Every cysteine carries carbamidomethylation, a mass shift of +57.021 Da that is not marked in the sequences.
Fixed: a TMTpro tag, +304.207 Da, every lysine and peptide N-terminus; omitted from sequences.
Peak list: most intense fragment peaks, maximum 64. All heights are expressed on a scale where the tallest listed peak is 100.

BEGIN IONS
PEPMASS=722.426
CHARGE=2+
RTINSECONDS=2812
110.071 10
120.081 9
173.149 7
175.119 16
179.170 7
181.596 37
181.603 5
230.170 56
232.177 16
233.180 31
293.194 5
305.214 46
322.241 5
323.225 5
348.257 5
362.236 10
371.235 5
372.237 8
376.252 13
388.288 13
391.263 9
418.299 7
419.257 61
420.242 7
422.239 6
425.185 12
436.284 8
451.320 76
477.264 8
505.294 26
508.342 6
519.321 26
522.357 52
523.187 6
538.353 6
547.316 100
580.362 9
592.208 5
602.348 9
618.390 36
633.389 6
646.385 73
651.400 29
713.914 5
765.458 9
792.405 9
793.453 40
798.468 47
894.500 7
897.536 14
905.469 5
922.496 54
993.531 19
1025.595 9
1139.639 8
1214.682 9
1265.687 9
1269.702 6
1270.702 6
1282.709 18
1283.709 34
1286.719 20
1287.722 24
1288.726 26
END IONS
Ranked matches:
1. NQVFEAK (99%)
Chemical formula: C53[13C]14H108N12[15N]4O18; Monoisotopic mass: 1442.8379 Da; Explained intensity: 57%; Protein: Glutathione S-transferase Mu 7 (Gstm7, Q80W21); Position in protein: 167-173; Order not fixed by the main ion series: none
Ion assignments: 547.316 (b2), 451.320 (y1), 646.385 (b3), 419.257 (b1), 922.496 (b5), 522.357 (y2), 798.468 (y4), 305.214 (whole tag), 793.453 (b4), 618.390 (a3), 651.400 (y3), 519.321 (a2), 993.531 (b6), 897.536 (y5), 391.263 (a1), 1025.595 (y6), 120.081 (imm F), 765.458 (a4), 894.500 (a5), 633.389 (y3-18), 905.469 (b5-17), 713.914 (prec-17(2+))

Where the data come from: Sample species: Mus musculus. Sample conditions: material: liver; mixed channels: liver from 8 mouse strains (129S1/SvImJ, A/J, C57BL/6J, CAST/EiJ, NOD/ShiLtJ, NZO/HlLtJ, PWK/PhJ, WSB/EiJ). The proteins had been digested by trypsin. For these measurements the instrument was Orbitrap Eclipse and fragmentation was done by HCD.